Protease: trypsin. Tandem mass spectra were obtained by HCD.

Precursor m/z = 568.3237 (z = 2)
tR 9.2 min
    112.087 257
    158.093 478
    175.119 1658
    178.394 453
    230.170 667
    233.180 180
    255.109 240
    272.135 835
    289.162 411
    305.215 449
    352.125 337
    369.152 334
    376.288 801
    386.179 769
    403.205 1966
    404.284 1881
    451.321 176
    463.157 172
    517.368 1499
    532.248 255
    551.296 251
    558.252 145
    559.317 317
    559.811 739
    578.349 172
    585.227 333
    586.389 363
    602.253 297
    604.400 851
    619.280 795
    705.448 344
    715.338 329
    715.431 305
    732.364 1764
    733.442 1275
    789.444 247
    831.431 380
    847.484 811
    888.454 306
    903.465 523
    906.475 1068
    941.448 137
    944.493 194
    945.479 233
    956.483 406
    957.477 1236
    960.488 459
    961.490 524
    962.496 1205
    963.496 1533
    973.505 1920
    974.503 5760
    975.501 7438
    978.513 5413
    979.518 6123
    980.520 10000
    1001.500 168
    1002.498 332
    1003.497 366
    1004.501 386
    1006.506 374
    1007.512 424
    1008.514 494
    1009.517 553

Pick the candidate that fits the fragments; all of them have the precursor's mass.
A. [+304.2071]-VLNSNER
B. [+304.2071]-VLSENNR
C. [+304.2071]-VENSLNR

B
Series b and y, matched ions: 5 for A, 11 for B and 5 for C.

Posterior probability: 0.99
Assignments:
403.205	y3
404.284	b1
732.364	y6
175.119	y1
517.368	b2
733.442	b4
604.400	b3
272.135	y2-NH3
847.484	b5
376.288	a1
619.280	y5
386.179	y3-NH3
559.811	parent-NH3++
158.093	y1-NH3
305.215	tag ion
289.162	y2
586.389	b3-H2O
705.448	a4
715.338	y6-NH3
559.317	parent-H2O++
715.431	b4-H2O
602.253	y5-NH3
112.087	Imm-R-NH3
532.248	y4
944.493	b6-NH3